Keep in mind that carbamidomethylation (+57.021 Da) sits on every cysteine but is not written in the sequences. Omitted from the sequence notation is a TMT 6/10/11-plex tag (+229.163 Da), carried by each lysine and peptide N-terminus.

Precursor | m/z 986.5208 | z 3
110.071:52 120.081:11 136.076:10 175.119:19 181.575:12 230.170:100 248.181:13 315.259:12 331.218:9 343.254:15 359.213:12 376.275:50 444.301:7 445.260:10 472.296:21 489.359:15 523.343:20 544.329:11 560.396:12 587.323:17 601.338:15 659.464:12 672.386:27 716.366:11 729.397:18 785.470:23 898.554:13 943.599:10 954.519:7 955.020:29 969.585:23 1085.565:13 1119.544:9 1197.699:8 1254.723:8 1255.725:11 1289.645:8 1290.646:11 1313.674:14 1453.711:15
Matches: no confident match
Neutral mass: 2956.541 Da

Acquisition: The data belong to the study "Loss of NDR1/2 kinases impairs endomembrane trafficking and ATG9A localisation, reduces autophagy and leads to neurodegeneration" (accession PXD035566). The sample was obtained from Mus musculus. Sample details: strain: C57BL/6J background; material: hippocampus; time: postnatal day 20; extract: total proteome (phospho-enrichment flow-through), high-pH reversed-phase fraction; tmt mix: 5 control and 5 Ndr1/2 double knockout hippocampi; fraction: high-pH fraction 4. Protein digestion was performed with trypsin. Precursors were fragmented using HCD; instrument: Orbitrap Eclipse.